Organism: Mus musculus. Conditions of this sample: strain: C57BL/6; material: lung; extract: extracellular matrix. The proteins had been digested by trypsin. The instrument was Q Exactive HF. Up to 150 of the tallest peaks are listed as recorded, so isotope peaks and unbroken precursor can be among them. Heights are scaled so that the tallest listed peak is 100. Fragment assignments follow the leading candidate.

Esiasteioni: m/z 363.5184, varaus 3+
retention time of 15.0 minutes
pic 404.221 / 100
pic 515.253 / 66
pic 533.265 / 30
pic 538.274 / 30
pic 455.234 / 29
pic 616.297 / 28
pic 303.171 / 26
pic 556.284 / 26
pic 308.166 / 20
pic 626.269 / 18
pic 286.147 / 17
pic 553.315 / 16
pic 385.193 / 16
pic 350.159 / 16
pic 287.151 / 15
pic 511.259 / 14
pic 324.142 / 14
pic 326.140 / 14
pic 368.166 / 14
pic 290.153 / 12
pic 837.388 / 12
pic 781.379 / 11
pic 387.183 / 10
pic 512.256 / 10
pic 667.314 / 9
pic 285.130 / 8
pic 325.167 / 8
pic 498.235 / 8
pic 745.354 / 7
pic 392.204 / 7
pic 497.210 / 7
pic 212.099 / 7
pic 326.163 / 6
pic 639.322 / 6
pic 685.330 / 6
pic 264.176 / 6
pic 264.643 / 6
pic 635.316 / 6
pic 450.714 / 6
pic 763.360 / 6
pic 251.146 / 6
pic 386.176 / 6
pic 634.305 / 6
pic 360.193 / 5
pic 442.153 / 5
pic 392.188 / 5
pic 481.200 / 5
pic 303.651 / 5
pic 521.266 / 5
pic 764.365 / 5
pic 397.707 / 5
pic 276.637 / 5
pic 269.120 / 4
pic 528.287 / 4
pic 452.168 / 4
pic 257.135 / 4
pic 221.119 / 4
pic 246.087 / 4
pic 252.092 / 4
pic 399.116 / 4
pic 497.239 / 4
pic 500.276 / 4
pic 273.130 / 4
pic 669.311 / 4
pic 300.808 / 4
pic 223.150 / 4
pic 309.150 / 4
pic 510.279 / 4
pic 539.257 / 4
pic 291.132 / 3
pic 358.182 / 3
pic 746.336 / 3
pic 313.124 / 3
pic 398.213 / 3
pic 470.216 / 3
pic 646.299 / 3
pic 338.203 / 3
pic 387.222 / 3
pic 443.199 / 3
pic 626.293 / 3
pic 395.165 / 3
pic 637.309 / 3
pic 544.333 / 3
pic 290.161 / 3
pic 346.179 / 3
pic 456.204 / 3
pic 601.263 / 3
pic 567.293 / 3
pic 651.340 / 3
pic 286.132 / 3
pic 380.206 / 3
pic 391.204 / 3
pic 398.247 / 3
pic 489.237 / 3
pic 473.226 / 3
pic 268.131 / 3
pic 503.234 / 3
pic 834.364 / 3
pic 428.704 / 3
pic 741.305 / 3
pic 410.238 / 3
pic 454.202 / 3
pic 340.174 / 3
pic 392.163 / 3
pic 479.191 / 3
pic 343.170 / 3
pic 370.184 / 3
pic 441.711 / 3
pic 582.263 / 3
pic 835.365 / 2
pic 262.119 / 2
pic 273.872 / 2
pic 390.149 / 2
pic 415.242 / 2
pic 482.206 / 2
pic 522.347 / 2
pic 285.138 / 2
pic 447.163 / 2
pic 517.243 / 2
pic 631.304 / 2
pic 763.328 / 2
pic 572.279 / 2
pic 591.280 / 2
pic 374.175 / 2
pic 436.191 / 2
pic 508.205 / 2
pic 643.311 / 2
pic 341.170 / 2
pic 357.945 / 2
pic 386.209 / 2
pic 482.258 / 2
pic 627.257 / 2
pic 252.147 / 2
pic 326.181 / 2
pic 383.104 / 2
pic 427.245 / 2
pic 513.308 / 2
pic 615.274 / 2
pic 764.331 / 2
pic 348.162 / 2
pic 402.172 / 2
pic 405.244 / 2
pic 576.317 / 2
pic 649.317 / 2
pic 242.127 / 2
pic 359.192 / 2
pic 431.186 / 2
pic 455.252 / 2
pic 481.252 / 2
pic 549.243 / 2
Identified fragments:
  303.171 y(2) +QR
  404.221 y(3) +T
  533.265 y(4) +E
  634.305 y(5) +T
  781.379 y(6) +F
  308.166 b(3) +GLH
  455.234 b(4) +F
  556.284 b(5) +T
  685.330 b(6) +E
  343.170 b(6) 2+
  286.147 y(2)-NH3
  386.209 y(3)-H2O
  515.253 y(4)-H2O
  616.297 y(5)-H2O
  309.150 y(5)-NH3 2+
  763.360 y(6)-H2O
  450.714 y(7)-H2O 2+
  290.161 b(3)-H2O
  538.274 b(5)-H2O
  667.314 b(6)-H2O
  427.245 a(4)
  528.287 a(5)
  251.146 internal-LH
  257.135 internal-HF-CO
  285.130 internal-HF
  368.166 internal-HFT-H2O
  386.176 internal-HFT
  398.213 internal-LHF
  252.147 internal-LH iso1
  286.132 internal-HF iso1
  764.365 y(6)-H2O iso1
Proposed sequence: GLHFTETQR
Conf.: confident, 99%
Mods: none
Mass error: -7.0 ppm
Intensity explained: 48%
Protein: Laminin subunit alpha-3 (Lama3, Q61789)
Location: 1617-1625
Taxon: Mus musculus
Order taken from the database: G1-H3, Q8-R9